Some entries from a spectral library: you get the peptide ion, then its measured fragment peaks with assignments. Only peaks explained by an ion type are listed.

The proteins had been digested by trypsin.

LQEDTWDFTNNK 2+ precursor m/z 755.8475
- 120.08 = 134 imm F
- 129.10 = 999 y1-H2O
- 159.09 = 84 imm W
- 225.12 = 79 b2-NH3
- 244.13 = 35 y2-NH3
- 261.15 = 30 y2
- 375.20 = 52 y3
- 476.25 = 69 y4
- 623.32 = 95 y5
- 738.34 = 157 y6
- 924.43 = 79 y7
- 1025.48 = 82 y8
- 1140.50 = 80 y9
- 1251.53 = 54 y10-H2O
- 1269.54 = 151 y10
- 1379.58 = 52 y11-H2O
Confidence: very strong